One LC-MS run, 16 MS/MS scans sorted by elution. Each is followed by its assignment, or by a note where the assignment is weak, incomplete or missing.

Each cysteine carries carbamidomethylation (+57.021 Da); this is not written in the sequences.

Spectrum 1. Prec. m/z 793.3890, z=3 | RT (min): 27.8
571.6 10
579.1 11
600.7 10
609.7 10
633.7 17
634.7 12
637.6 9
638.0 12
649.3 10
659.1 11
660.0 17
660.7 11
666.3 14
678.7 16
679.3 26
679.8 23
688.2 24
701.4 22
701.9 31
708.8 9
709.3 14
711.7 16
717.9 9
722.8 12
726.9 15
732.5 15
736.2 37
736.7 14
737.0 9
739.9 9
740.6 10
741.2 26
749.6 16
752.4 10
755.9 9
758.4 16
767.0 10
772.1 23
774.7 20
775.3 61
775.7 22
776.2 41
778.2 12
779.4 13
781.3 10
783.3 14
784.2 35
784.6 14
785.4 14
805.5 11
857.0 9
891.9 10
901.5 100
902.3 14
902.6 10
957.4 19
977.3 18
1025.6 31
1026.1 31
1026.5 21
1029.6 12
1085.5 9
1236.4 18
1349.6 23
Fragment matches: 901.5 (y8), 1029.6 (y9), 701.4 (y13^2), 1025.6 (y19^2), 805.5 (b7), 977.3 (b9), 1236.4 (b12), 1349.6 (b13), 902.3 (y8 iso1)
Hits:
- RGDPYSEGDSTALKPHSNPPPR 0.90
Error: +1.7 ppm
Residues the ladder does not order: R1-D3, P4-E7, G8-D9, S10-A12, P15-R22

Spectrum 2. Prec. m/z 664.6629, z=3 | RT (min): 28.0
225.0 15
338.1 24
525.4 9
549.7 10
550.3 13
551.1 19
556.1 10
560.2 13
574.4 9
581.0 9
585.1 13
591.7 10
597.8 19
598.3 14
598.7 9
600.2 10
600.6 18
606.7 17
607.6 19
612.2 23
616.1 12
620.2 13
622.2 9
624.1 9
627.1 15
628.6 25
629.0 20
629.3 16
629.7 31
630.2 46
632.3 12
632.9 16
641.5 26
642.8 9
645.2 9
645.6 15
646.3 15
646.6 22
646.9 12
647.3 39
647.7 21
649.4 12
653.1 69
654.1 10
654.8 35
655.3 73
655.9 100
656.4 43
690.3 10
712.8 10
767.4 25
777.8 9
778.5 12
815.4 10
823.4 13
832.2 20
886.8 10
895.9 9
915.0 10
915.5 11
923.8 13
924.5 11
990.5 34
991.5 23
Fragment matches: 550.3 (y10^2), 767.4 (y14^2), 895.9 (y17^2), 990.5 (b10), 923.8 (b18^2), 655.9 (b13-18^2), 991.5 (b10 iso1)
Hits:
- NSEGASMDTPIPQSSKSKK 0.75

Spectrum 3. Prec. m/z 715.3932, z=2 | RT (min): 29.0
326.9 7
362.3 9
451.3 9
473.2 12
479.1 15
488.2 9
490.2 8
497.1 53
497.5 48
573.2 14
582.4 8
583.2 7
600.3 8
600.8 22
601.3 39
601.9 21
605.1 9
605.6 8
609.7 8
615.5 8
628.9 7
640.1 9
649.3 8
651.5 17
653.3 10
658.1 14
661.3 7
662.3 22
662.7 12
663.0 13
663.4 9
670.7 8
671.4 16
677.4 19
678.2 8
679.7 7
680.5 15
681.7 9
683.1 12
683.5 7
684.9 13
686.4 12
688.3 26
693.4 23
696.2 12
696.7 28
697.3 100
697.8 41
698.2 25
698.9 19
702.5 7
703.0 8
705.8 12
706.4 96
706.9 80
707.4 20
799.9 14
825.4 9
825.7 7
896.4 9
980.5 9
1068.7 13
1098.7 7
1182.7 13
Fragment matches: 362.3 (y3), 605.1 (y6), 825.4 (b7), 896.4 (b8), 1068.7 (b10), 1182.7 (b11), 702.5 (y7-17), 693.4 (b6-18), 980.5 (b9-17), 683.5 (a6), 706.4 (precursor-18^2)
Hits:
- RIEQLANATANTK 0.90
Error: +2.3 ppm
Residues the ladder does not order: R1-N7, T9-A10, T12-K13

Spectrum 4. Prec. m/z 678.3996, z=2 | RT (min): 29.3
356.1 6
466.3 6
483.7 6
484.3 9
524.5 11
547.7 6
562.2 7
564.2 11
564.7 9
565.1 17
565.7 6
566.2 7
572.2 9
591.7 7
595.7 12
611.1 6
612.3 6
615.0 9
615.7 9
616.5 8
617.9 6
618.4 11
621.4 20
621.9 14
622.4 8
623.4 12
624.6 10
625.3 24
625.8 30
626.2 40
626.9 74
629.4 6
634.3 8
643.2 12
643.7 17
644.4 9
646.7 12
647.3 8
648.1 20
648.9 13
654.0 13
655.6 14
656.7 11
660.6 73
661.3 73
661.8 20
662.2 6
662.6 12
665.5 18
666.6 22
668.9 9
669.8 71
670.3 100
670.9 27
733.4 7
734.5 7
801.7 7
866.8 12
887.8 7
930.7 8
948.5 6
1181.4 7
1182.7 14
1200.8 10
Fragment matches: 466.3 (y4), 733.4 (y7), 565.1 (y11^2), 356.1 (b3), 524.5 (b5), 623.4 (b6), 1182.7 (y12-17), 669.8 (precursor-18^2), 670.3 (precursor-17^2)
Hits:
- RAKPAVPIGGAYR 0.90
Error: +1.0 ppm
Residues the ladder does not order: R1-A2, P4-A5, P7-G9, G10-R13

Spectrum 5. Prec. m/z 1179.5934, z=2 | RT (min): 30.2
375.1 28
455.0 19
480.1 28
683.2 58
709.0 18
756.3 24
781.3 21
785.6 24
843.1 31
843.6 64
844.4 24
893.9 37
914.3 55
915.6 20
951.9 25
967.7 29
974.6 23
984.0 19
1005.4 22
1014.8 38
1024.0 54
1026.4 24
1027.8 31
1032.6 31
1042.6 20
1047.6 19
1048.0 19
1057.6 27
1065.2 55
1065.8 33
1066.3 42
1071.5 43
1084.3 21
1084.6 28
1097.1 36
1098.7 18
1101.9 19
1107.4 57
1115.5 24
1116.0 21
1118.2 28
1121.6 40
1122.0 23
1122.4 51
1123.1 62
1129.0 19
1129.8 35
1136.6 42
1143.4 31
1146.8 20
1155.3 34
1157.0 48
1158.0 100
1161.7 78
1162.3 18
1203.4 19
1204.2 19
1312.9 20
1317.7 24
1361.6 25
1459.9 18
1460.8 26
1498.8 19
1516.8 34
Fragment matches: 843.6 (y8), 914.3 (y9), 1042.6 (y10), 1459.9 (y14), 1024.0 (y19^2), 1129.0 (y21^2), 683.2 (b6), 756.3 (a7), 844.4 (y8 iso1)
Hits:
- TPIQDQTDSSKDKAPDGVTQVK 0.90
Error: +0.5 ppm
Residues the ladder does not order: P2-I3, Q4-Q6, T7-D8, S9-D12, P15-K22

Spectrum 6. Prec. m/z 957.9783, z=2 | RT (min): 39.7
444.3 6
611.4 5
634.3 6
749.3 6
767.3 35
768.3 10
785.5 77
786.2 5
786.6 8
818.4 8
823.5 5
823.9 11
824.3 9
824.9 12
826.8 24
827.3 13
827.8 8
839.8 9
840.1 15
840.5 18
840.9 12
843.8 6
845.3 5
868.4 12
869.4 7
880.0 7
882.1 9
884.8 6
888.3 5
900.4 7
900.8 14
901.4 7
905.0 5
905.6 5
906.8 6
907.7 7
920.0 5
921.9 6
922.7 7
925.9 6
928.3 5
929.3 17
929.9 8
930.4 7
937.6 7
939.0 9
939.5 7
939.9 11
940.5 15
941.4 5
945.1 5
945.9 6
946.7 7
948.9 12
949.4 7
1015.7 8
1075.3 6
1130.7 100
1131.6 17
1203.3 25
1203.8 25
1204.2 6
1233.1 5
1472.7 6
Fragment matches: 444.3 (y3), 785.5 (y6), 900.8 (y7), 827.3 (y14^2), 884.8 (y15^2), 634.3 (b5), 1015.7 (b9), 1130.7 (b10), 948.9 (precursor-18^2), 1131.6 (b10 iso1)
Hits:
- FDFSHGKPVDPEDLRR 0.90
Error: +1.9 ppm
Residues the ladder does not order: F3-H5, G6-V9, P11-D13, L14-R16

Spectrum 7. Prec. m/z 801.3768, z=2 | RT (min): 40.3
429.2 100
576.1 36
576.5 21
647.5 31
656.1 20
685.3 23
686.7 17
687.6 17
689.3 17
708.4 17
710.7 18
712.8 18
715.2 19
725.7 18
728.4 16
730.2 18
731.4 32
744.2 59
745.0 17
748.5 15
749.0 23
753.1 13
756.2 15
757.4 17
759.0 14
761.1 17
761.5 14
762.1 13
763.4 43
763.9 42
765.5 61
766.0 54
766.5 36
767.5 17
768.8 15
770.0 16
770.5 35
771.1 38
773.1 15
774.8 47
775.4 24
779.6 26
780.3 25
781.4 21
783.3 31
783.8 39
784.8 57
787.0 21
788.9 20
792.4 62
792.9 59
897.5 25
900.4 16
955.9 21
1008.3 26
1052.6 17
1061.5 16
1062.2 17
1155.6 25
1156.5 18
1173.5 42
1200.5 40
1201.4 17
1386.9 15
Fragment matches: 429.2 (y4), 576.1 (y5), 647.5 (y6), 897.5 (y8), 1200.5 (y11), 1386.9 (y13), 1173.5 (b11), 775.4 (b8-17), 1008.3 (b10-18), 1155.6 (b11-18), 1201.4 (y11 iso1)
Hits:
- SQSVSDTSYAFPQGK 0.99
Error: +1.3 ppm
Residues the ladder does not order: S1-Q2, S3-V4, S5-T7, S8-Y9, P12-K15

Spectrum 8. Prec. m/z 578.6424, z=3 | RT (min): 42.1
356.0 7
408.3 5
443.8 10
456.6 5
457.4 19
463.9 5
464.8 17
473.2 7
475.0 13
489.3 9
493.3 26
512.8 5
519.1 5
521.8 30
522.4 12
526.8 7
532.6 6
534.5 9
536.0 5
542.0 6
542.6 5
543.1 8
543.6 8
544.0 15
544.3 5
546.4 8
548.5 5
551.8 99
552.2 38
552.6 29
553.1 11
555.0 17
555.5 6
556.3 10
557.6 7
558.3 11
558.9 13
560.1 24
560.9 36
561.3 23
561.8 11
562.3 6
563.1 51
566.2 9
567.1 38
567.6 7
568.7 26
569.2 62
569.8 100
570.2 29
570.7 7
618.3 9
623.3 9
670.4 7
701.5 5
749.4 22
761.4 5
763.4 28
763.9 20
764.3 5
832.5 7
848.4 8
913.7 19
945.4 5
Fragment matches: 489.3 (y5), 618.3 (y6), 848.4 (y8), 670.4 (y12^2), 763.4 (y14^2), 443.8 (b8^2), 558.9 (b10^2), 623.3 (b11^2), 701.5 (b13^2), 493.3 (y9^2 or b9^2), 749.4 (y7 or b7)
Hits:
- AHADKLLHVMEGVSAR 0.90
Error: +0.6 ppm
Residues the ladder does not order: A1-H2, A3-D4, K5-H8, V9-M10, G12-V13, S14-R16

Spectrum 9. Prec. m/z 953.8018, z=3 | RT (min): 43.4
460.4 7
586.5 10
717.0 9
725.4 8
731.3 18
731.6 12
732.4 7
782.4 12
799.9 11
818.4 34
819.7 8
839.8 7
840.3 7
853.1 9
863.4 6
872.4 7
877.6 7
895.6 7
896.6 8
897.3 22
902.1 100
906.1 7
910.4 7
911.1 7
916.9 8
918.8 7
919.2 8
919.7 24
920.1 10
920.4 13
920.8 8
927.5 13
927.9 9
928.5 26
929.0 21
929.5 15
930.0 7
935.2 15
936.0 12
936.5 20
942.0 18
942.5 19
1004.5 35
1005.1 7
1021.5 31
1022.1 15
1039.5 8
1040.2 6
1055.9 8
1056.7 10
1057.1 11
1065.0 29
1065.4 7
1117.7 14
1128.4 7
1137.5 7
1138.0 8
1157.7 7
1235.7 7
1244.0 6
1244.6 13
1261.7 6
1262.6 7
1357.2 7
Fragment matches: 460.4 (y4), 731.3 (y7), 818.4 (y8), 1004.5 (y10), 1117.7 (y11), 1261.7 (y13), 717.0 (y15^2), 1039.5 (y21^2), 1137.5 (y23^2), 586.5 (b6), 782.4 (b8), 799.9 (b16^2), 928.5 (b19^2), 1021.5 (b21^2), 1065.0 (b22^2), 1357.2 (b28^2), 919.7 (b19-18^2), 1244.6 (y13-17 or b26^2)
Hits:
- ASSVKIPVVSQDESGNGSLGESPSSSPEK 0.90
Error: +1.9 ppm
Residues the ladder does not order: A1-I6, P7-V8, V9-S14, G15-N16, G17-S18, G20-E21, P23-S25, S26-E28

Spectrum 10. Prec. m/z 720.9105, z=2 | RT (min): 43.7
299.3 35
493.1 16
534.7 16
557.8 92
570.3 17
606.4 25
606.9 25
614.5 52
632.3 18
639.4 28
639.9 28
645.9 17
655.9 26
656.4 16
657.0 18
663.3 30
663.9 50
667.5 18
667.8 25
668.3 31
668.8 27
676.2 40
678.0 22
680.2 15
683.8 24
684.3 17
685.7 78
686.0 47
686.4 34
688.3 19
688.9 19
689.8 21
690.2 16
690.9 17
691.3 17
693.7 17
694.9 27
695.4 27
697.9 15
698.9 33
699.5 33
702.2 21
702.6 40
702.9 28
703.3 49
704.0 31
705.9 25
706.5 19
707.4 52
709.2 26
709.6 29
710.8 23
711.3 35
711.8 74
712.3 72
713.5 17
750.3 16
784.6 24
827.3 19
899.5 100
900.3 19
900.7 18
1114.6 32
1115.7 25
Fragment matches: 614.5 (y5), 784.6 (y7), 899.5 (y8), 1114.6 (y10), 557.8 (y10^2), 827.3 (b7), 299.3 (a2), 639.4 (b5-18 or y11^2), 711.8 (precursor-18^2), 900.3 (y8 iso1), 1115.7 (y10 iso1)
Hits:
- YYSKDAVQIIIK 0.99
Error: +2.8 ppm
Residues the ladder does not order: S3-K4, A6-V7, Q8-K12

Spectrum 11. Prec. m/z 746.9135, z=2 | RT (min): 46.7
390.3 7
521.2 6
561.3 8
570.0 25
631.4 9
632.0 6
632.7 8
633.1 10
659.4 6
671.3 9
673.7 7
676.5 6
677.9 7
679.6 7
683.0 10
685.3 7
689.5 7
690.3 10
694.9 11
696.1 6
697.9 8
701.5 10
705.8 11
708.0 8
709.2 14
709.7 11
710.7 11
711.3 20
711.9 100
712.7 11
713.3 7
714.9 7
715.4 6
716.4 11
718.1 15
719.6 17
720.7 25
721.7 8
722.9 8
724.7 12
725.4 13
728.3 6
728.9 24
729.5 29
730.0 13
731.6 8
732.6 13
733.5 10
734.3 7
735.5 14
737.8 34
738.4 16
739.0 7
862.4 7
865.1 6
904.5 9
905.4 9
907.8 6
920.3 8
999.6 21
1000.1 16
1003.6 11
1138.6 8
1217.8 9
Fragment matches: 390.3 (y3), 631.4 (y5), 904.5 (y7), 1003.6 (y8), 1217.8 (y10), 676.5 (b6), 862.4 (b7), 659.4 (b6-17), 561.3 (a5), 737.8 (precursor-18^2)
Hits:
- FKDVVSWLKENK 0.90
Error: +2.6 ppm
Residues the ladder does not order: F1-K2, D3-V4, L8-K9, E10-K12

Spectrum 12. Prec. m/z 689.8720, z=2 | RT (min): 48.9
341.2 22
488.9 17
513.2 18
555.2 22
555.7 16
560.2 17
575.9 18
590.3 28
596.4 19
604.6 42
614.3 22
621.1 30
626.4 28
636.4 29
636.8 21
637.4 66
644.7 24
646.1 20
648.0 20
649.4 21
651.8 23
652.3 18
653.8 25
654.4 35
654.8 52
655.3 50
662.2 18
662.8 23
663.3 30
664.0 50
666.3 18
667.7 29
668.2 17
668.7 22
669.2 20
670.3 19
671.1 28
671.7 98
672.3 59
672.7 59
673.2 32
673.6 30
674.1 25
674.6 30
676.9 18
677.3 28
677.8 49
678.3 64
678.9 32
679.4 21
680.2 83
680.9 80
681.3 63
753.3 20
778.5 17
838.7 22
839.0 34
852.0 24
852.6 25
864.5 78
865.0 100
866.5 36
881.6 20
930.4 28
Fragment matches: 590.3 (y5), 753.3 (y6), 866.5 (y7), 513.2 (b5), 626.4 (b6), 680.9 (precursor-18^2)
Hits:
- GIVDQLYSEAKR 0.90
Error: +3.1 ppm
Residues the ladder does not order: G1-Q5, S8-R12

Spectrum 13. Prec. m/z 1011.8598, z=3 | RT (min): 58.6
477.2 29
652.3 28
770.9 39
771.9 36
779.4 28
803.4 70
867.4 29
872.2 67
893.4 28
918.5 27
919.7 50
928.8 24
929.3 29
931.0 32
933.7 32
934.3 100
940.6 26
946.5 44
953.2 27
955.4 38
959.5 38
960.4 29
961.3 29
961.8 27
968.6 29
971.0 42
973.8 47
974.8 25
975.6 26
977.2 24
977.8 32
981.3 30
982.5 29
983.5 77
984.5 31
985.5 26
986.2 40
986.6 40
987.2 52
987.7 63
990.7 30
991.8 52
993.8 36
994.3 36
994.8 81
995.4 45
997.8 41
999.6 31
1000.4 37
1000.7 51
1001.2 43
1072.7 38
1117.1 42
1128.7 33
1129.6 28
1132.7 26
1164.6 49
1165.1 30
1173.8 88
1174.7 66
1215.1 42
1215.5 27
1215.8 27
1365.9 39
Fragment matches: 477.2 (y4), 803.4 (y7), 918.5 (y8), 1173.8 (y11), 779.4 (y14^2), 893.4 (y16^2), 1128.7 (y20^2), 1164.6 (y21^2), 1215.1 (y22^2), 872.2 (y24^3), 867.4 (b16^2), 931.0 (b17^2), 959.5 (b18^2), 1174.7 (y11 iso1)
Hits:
- SFADNATALKTQLDQQKGVVDNLVSNTR 0.90
Error: +1.6 ppm
Residues the ladder does not order: S1-D4, N5-A6, L9-Q12, L13-D14, N22-V24, S25-R28

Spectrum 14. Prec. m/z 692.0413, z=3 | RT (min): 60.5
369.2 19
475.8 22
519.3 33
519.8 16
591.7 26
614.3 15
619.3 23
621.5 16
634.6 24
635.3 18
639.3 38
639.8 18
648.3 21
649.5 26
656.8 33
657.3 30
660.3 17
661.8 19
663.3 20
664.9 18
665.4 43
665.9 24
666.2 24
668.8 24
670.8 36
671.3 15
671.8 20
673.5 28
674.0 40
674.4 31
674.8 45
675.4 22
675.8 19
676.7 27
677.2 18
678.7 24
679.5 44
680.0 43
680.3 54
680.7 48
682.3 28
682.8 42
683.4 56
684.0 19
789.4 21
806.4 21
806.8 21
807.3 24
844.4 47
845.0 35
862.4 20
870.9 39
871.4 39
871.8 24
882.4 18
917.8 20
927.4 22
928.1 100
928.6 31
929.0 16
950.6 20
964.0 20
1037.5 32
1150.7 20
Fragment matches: 950.6 (y8), 475.8 (y8^2), 1037.5 (y9), 1150.7 (y10), 682.8 (y12^2), 844.4 (y15^2), 369.2 (b4-18), 519.3 (y9^2 or b10^2)
Hits:
- SVTVPINNVISPSYEEVVK 0.90
Error: +1.3 ppm
Residues the ladder does not order: S1-V4, P5-N7, N8-V9, P12-K19

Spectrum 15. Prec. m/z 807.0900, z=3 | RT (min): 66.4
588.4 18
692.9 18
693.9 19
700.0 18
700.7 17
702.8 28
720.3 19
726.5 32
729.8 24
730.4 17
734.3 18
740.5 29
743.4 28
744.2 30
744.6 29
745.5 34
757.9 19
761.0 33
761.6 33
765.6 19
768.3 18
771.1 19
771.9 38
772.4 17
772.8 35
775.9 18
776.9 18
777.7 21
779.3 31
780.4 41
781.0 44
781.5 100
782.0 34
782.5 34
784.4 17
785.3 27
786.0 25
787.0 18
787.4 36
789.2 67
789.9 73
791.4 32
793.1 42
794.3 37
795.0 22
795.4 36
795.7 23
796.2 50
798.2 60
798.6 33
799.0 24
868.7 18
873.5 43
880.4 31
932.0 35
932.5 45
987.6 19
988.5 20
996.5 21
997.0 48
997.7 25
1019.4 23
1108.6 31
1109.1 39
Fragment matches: 588.4 (y5), 744.6 (y7), 873.5 (y8), 729.8 (y14^2), 932.5 (y17^2), 996.5 (y18^2), 1108.6 (b21^2)
Hits:
- AGDAIEKLYGTAQDIEGVIRDGK 0.90
Error: +3.8 ppm
Residues the ladder does not order: A1-I5, K7-Y9, G10-I15, G17-V18, I19-D21, G22-K23

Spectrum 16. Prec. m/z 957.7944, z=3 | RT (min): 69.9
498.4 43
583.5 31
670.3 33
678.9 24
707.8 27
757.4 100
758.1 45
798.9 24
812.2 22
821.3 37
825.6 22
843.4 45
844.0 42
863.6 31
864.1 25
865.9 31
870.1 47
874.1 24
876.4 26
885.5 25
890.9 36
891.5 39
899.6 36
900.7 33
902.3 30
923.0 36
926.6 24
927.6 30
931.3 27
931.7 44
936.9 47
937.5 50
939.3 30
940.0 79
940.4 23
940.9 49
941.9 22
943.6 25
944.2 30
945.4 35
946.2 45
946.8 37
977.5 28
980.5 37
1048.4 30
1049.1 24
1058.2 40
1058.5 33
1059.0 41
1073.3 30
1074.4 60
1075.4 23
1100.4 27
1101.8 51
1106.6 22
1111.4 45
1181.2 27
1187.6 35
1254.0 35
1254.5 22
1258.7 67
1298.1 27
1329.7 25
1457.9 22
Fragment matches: 583.5 (y5), 670.3 (y6), 757.4 (y7), 1074.4 (y10), 1258.7 (y12), 1329.7 (y13), 1457.9 (y14), 1100.4 (b13), 707.8 (b16^2), 899.6 (b20^2), 1058.2 (b23^2), 1101.8 (b24^2), 1254.0 (b27^2), 1049.1 (b23-18^2), 798.9 (b18-17^2 or b18-18^2), 1187.6 (y11 or b14), 1075.4 (y10 iso1)
Hits:
- GKGGLASGQGTDASQVQAALDMASSFASMK 0.90
Error: +2.6 ppm
Residues the ladder does not order: G1-A13, S14-V16, A19-L20, D21-A23, F26-A27, S28-K30

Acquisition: This one is from Arabidopsis thaliana. Recorded for this sample: strain: Col-0; material: seedlings; time: 12 days growth; extract: Strep-Tactin affinity purification of TST-AGO1 complexes. The peptides come from proteins digested with trypsin. Spectra were acquired by CID fragmentation; the instrument was Orbitrap Fusion. Expect fragment mass errors of up to 0.5 m/z.